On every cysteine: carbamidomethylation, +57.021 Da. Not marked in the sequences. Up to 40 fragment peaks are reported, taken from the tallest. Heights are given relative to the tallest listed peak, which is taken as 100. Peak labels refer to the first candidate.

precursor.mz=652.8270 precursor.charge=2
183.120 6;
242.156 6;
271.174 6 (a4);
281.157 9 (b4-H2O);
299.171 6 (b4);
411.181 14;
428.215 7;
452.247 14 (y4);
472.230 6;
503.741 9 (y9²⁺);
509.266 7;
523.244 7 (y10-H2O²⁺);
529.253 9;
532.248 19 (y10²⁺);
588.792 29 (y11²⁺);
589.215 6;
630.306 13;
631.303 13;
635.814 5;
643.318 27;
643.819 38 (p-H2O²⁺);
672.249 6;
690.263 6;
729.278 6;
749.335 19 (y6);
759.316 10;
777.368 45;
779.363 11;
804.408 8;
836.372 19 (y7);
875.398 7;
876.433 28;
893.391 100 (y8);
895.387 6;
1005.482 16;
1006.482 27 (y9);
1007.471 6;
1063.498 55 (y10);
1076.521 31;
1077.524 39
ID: GALGLGSCHFTGK (prob. 0.99)
Modified residues: only the fixed ones | Calculated monoisotopic mass: 1303.6343 Da | Share of listed intensity explained: 51% | Protein: Polypeptide N-acetylgalactosaminyltransferase 6 (GALNT6, Q8NCL4) | Location: 559-571 | Protein's organism: Homo sapiens | Precursor neutral mass: 1303.639 Da | Order not shown by the fragments: G1-A2, C8-H9, F10-K13

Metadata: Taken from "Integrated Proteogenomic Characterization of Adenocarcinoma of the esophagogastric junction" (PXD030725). In terms of species, the sample is from Homo sapiens. The sample: material: esophagogastric junction tissue. The digesting enzyme was trypsin. Analysis was carried out on autoflex.